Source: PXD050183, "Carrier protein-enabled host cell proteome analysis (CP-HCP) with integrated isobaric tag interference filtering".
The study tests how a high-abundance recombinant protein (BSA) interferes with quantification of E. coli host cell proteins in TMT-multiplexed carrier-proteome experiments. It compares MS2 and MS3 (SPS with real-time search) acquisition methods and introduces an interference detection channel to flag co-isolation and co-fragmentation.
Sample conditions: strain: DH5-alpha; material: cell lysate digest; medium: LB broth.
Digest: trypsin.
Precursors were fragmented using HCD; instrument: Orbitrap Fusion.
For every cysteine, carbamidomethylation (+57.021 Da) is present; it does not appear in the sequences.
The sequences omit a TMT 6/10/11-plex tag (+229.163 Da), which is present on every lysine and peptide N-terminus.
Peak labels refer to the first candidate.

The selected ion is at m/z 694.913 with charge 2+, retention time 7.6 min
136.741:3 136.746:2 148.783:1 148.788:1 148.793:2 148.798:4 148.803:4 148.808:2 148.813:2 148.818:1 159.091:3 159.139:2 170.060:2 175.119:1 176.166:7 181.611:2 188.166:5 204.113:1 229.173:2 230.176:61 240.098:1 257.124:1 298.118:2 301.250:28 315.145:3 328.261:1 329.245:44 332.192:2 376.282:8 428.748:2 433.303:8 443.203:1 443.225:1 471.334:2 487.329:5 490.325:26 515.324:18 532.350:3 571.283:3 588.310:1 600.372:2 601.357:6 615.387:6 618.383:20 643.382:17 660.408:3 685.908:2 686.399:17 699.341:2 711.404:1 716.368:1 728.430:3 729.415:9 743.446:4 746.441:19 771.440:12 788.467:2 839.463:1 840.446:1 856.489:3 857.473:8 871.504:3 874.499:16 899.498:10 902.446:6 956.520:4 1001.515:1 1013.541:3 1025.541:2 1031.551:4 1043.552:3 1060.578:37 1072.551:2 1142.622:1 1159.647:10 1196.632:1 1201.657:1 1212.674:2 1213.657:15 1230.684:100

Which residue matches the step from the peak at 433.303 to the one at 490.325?
The peaks are 57.022 apart, matching glycine (G) with residue mass 57.021.

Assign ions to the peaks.
376.282: y1 +K
433.303: y2 +G
490.325: y3 +G
618.383: y4 +Q
746.441: y5 +Q
874.499: y6 +Q
1060.578: y7 +W
329.245: b1 +V
515.324: b2 +W
643.382: b3 +Q
771.440: b4 +Q
899.498: b5 +Q
956.520: b6 +G
1013.541: b7 +G
600.372: y4-H2O
601.357: y4-NH3
729.415: y5-NH3
857.473: y6-NH3
1043.552: y7-NH3
301.250: a1
487.329: a2
615.387: a3
743.446: a4
871.504: a5
685.908: parent-H2O++
686.399: parent-NH3++
257.124: int QQ
159.091: Imm-W

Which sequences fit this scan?
VWQQQGGK (high)

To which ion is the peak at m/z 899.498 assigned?
m/z 899.498 corresponds to b5, i.e. the first 5 residues (VWQQQ), charge 1+.